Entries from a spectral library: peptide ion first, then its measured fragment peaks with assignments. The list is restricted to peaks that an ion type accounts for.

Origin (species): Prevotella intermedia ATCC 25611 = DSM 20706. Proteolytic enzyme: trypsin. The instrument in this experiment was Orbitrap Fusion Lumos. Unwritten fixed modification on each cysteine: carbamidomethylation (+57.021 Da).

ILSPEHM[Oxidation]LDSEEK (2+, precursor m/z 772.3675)
- 110.071 12.1 "H immonium"
- 129.102 28.8 "y1-H2O+"
- 130.086 18.7 "y1-NH3+"
- 147.112 38.8 "y1+"
- 199.180 99.4 "a2+"
- 201.123 9.5 "int. LS"
- 227.102 11.4 "int. PE"
- 227.175 83.3 "b2+"
- 258.144 35.1 "y2-H2O+"
- 276.155 47.0 "y2+"
- 296.124 11.0 "int. SPE-H2O"
- 314.134 7.5 "int. SPE"
- 314.207 25.7 "b3+"
- 364.162 9.5 "int. PEH"
- 470.721 20.3 "y8-CH4SO++"
- 492.229 46.6 "y4+"
- 502.721 34.5 "y8++"
- 558.237 9.0 "y9-H2O++"
- 583.769 60.2 "y10-CH4SO++"
- 606.763 12.0 "y10-H2O++"
- 607.257 20.9 "y5+"
- 615.768 100.0 "y10++"
- 627.285 80.9 "y11-CH4SO++"
- 650.277 13.9 "y11-H2O++"
- 659.284 96.4 "y11++"
- 677.360 7.6 "b6+"
- 715.826 21.6 "y12++"
- 720.340 26.8 "y6+"
- 739.306 12.0 "int. PEHM[Oxidation]LD"
- 740.368 52.1 "parent-CH4SO++"
- 763.359 10.3 "parent-H2O++"
- 763.867 11.5 "parent-H2O++ 13C"
- 803.376 34.4 "y7-CH4SO+"
- 849.370 8.0 "y7-H2O+"
- 867.374 21.9 "y7+"
- 940.435 33.2 "y8-CH4SO+"
- 988.506 11.2 "b9-CH4SO+"
- 1004.434 30.0 "y8+"
- 1052.498 11.8 "b9+"
- 1069.476 11.8 "y9-CH4SO+"
- 1133.474 11.0 "y9+"
- 1166.528 54.4 "y10-CH4SO+"
- 1230.526 52.1 "y10+"
- 1253.559 47.3 "y11-CH4SO+"
- 1268.579 10.4 "b11+"
- 1317.558 35.2 "y11+"
- 1333.617 9.6 "b12-CH4SO+"
- 1397.628 9.1 "b12+"
P(correct): 99%

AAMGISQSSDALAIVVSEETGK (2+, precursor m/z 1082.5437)
- 129.102 9.2 "y1-H2O+"
- 147.113 10.9 "y1+"
- 189.069 13.4 "int. MG"
- 204.134 17.0 "y2+"
- 216.098 15.2 "int. SQ"
- 258.145 10.2 "int. GIS"
- 260.106 16.1 "int. AMG"
- 284.197 8.2 "int. AIV"
- 303.149 13.2 "a4+"
- 305.182 38.5 "y3+"
- 331.143 84.0 "b4+"
- 373.191 10.0 "int. AMGI"
- 416.233 40.7 "a5+"
- 434.224 27.6 "y4+"
- 444.227 22.6 "b5+"
- 531.257 9.6 "b6+"
- 545.258 19.3 "y5-H2O+"
- 563.267 17.9 "y5+"
- 650.299 100.0 "y6+"
- 749.367 78.3 "y7+"
- 830.425 9.1 "y8-H2O+"
- 848.436 98.3 "y8+"
- 948.407 8.4 "b10+"
- 961.519 56.2 "y9+"
- 1032.557 61.8 "y10+"
- 1145.640 27.0 "y11+"
- 1216.675 26.4 "y12+"
- 1331.704 19.0 "y13+"
- 1418.734 40.7 "y14+"
- 1505.768 58.5 "y15+"
- 1616.802 13.5 "y16-NH3+"
- 1633.823 15.8 "y16+"
- 1720.855 57.1 "y17+"
P(correct): 99%

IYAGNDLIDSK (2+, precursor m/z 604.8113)
- 86.096 60.8 "L/I immonium"
- 88.039 6.0 "D immonium"
- 129.102 18.4 "y1-H2O+"
- 136.075 68.9 "Y immonium"
- 147.113 10.9 "y1+"
- 207.113 10.1 "int. YA-CO"
- 234.145 13.1 "y2+"
- 235.107 6.6 "int. YA"
- 249.160 87.0 "a2+"
- 277.155 29.5 "b2+"
- 349.172 14.7 "y3+"
- 462.255 12.7 "y4+"
- 575.341 9.2 "y5+"
- 690.368 7.7 "y6+"
- 804.409 8.7 "y7+"
- 861.430 33.7 "y8+"
- 932.467 100.0 "y9+"
- 1095.530 29.1 "y10+"
P(correct): 99%

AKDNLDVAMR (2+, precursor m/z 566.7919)
- 84.080 6.1 "K-NH3 immonium"
- 86.096 3.4 "L/I immonium"
- 87.055 3.1 "N immonium"
- 88.039 4.9 "D immonium"
- 175.118 11.8 "y1+"
- 183.112 3.7 "b2-NH3+"
- 200.139 18.4 "b2+"
- 297.155 3.9 "b3-H2O+"
- 306.159 3.3 "y2+"
- 315.166 9.4 "b3+"
- 377.196 9.6 "y3+"
- 412.182 3.6 "b4-NH3+"
- 467.224 7.1 "y8++"
- 476.264 26.9 "y4+"
- 522.761 4.6 "y9-NH3++"
- 525.266 2.4 "b5-NH3+"
- 531.273 25.4 "y9++"
- 542.293 2.9 "b5+"
- 557.789 6.1 "parent-H2O++"
- 558.281 7.8 "parent-NH3++"
- 591.291 36.2 "y5+"
- 657.320 2.8 "b6+"
- 704.375 17.7 "y6+"
- 818.417 31.5 "y7+"
- 915.435 2.3 "y8-H2O+"
- 916.419 6.7 "y8-NH3+"
- 933.444 100.0 "y8+"
P(correct): 99%

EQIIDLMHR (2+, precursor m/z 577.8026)
- 86.096 71.6 "L/I immonium"
- 102.055 12.2 "a1+"
- 110.071 9.9 "H immonium"
- 175.119 48.1 "y1+"
- 201.123 14.1 "int. ID-CO"
- 229.118 18.2 "int. ID"
- 240.098 50.4 "b2-H2O+"
- 241.082 14.5 "b2-NH3+"
- 258.108 56.3 "b2+"
- 312.178 16.5 "y2+"
- 353.181 25.4 "b3-H2O+"
- 371.195 11.4 "b3+"
- 443.220 20.0 "y3+"
- 449.253 10.6 "y7++"
- 556.302 40.6 "y4+"
- 568.799 11.8 "parent-H2O++"
- 671.330 100.0 "y5+"
- 784.414 99.5 "y6+"
- 897.496 68.9 "y7+"
P(correct): 99%

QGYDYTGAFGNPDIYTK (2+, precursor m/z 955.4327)
- 129.102 10.0 "y1-H2O+"
- 130.086 7.0 "y1-NH3+"
- 136.075 74.8 "Y immonium"
- 147.113 19.4 "y1+"
- 158.092 7.7 "a2+"
- 168.077 13.6 "b2-H2O+"
- 186.087 26.4 "b2+"
- 213.087 21.3 "int. PD"
- 230.113 7.5 "int. TGA"
- 230.150 8.5 "y2-H2O+"
- 237.123 7.9 "int. YT-CO"
- 248.160 40.2 "y2+"
- 251.102 12.2 "int. YD-CO"
- 265.118 11.8 "int. YT"
- 279.098 18.7 "int. YD"
- 319.140 6.9 "int. FGN"
- 326.171 26.0 "int. PDI"
- 332.124 40.4 "b3-NH3+"
- 336.119 13.6 "int. GYD"
- 349.150 33.9 "b3+"
- 384.151 7.7 "int. GNPD"
- 411.224 58.5 "y3+"
- 446.167 34.7 "b4-H2O+"
- 447.151 63.8 "b4-NH3+"
- 464.178 21.4 "b4+"
- 489.234 7.7 "int. PDIY"
- 524.308 36.5 "y4+"
- 610.218 12.3 "b5-NH3+"
- 710.278 8.6 "b6-H2O+"
- 711.264 14.0 "b6-NH3+"
- 718.378 7.1 "y6-H2O+"
- 736.387 100.0 "y6+"
- 768.284 9.1 "b7-NH3+"
- 772.364 9.3 "y14-H2O++"
- 838.335 7.9 "b8-H2O+"
- 850.430 17.0 "y7+"
- 907.450 47.8 "y8+"
- 946.429 8.2 "parent-H2O++"
- 946.929 16.3 "parent-NH3++"
- 1054.519 46.0 "y9+"
- 1125.557 17.6 "y10+"
- 1156.467 10.2 "b11-H2O+"
- 1182.578 62.5 "y11+"
- 1283.625 44.6 "y12+"
- 1284.627 47.8 "y12+ 13C"
- 1368.546 13.3 "b13-H2O+"
- 1446.686 11.9 "y13+"
- 1447.692 14.8 "y13+ 13C"
- 1561.715 8.0 "y14+"
- 1562.716 12.3 "y14+ 13C"
P(correct): 99%